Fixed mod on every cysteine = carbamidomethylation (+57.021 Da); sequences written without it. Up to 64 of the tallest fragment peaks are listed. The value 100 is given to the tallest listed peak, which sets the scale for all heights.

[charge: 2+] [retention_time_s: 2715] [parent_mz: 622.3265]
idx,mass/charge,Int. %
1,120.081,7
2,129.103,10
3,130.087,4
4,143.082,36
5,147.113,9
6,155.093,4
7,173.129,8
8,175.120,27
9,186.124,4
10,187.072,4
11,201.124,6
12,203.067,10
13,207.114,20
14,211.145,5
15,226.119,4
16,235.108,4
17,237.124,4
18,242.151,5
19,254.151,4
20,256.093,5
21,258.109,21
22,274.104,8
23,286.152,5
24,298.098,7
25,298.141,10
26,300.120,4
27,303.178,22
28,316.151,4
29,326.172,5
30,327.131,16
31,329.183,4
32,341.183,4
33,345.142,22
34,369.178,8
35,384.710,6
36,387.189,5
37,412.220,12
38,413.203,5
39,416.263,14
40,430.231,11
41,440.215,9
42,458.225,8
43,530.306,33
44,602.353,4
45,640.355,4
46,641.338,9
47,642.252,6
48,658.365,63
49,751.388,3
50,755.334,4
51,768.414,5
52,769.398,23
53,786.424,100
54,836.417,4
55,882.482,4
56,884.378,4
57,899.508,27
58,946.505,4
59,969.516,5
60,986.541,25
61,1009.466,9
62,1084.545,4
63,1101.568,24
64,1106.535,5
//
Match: AADSLQQNLQR 0.99
Mods: none; Chemical formula: C50H86N18O19; Theoretical neutral mass: 1242.6317 Da; Precursor error: +5.5 ppm; Backbone bonds with an ion: 9 of 10; Protein's organism: Homo sapiens; Neutral mass: 1242.638 Da; Residues the ladder does not order: none
Peaks accounted for: 143.08 -> b2, 173.13 -> int(SL-CO), 175.12 -> y1, 187.07 -> int(AD), 201.12 -> int(SL), 203.07 -> int(DS), 242.15 -> int(LQ), 256.09 -> int(ADS-H2O), 258.11 -> b3, 274.10 -> int(ADS), 286.15 -> y2-NH3, 298.14 -> int(DSL-H2O), 303.18 -> y2, 316.15 -> int(DSL), 327.13 -> b4-H2O, 329.18 -> int(SLQ), 345.14 -> b4, 387.19 -> int(ADSL), 416.26 -> y3, 430.23 -> a5, 440.22 -> b5-H2O, 458.23 -> b5, 530.31 -> y4, 641.34 -> y5-NH3, 658.37 -> y5, 769.40 -> y6-NH3, 786.42 -> y6, 882.48 -> y7-NH3, 899.51 -> y7, 969.52 -> y8-NH3, 986.54 -> y8, 1084.55 -> y9-NH3, 1101.57 -> y9

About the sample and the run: The biological source of the sample is Homo sapiens. Experimental condition: strain: A375 melanoma cell line; material: cells; extract: streptavidin enrichment of biotinylated proteins. Digestion was done with trypsin. The measurements used Q Exactive as the mass spectrometer and HCD for fragmentation.